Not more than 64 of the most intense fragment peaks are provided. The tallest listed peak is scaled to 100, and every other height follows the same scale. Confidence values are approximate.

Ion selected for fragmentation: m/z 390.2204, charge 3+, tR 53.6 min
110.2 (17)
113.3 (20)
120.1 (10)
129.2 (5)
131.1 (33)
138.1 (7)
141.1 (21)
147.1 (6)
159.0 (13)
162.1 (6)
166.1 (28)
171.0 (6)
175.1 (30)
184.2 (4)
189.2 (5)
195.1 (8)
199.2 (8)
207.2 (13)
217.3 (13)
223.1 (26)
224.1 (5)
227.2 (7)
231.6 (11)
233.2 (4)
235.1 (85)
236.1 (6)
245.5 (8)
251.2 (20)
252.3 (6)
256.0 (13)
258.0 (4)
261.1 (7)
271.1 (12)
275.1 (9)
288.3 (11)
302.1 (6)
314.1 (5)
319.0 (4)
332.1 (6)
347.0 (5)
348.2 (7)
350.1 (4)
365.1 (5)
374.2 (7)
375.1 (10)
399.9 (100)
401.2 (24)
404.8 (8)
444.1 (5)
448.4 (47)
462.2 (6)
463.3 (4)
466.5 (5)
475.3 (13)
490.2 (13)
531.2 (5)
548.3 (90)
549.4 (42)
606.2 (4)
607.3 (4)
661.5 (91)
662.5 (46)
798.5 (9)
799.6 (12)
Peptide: GTDPHIFLIR - high
Elemental formula: C54H85N15O14 | Calculated mass: 1167.6400 Da | Intensity explained: 58% | Cleavages seen: 8 of 9 | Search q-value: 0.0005 | Precursor neutral mass: 1167.639 Da | Order not shown by the fragments: G1-T2
Interpreted peaks: y6++ (399.9); y5 (661.5); y4 (548.3); y7++ (448.4); y5 isotope (662.5); y4 isotope (549.4); a2 (131.1); y1 (175.1); y3 (401.2); b2-H2O (141.1); immonium H (110.2); b3-H2O (256.0); b2 (159.0); b5-H2O (490.2); y2-NH3 (271.1); y2 (288.3); immonium F (120.1); y6 (798.5)

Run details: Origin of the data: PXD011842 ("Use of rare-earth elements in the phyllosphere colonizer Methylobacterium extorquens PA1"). Sample source (organism): Methylorubrum extorquens PA1. Experimental condition: strain: PA1; material: bacterial cells. Protease for the digest: trypsin. Acquisition: HCD on Orbitrap Fusion. Fragment tolerance: 0.5 m/z.